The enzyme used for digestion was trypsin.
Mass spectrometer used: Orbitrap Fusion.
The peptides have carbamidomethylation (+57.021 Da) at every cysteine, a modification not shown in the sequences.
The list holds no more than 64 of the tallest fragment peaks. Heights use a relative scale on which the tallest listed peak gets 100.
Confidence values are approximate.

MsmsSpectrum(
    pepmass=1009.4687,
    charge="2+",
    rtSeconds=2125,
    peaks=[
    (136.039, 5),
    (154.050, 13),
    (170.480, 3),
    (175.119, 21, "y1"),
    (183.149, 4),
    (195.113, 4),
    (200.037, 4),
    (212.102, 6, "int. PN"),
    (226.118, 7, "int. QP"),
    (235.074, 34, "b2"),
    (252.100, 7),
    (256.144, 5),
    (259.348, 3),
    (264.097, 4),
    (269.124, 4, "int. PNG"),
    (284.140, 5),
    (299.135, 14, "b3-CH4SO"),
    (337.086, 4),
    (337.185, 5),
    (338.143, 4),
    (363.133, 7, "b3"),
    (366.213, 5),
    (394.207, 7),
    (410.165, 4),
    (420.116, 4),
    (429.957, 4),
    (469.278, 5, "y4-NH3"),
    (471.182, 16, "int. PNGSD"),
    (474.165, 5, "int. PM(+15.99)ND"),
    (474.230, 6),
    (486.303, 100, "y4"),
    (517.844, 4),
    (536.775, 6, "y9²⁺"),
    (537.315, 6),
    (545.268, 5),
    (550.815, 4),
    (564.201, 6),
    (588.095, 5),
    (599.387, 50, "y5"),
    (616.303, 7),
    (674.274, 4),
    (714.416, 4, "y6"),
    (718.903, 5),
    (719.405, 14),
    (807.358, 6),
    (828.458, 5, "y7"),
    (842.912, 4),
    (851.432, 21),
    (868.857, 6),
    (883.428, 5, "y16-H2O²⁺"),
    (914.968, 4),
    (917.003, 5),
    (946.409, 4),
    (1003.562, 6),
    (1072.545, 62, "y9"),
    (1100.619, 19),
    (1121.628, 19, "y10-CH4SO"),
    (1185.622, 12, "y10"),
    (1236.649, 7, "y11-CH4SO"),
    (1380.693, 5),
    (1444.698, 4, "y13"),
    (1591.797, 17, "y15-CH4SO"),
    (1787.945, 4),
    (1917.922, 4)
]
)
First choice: SM(+15.99)QPNGSDLPM(+15.99)NDIPTLR
Assignment confidence: 0.99
Mods: oxidation on M2 and oxidation on M11; Explained intensity: 62%; Neutral mass: 2016.923 Da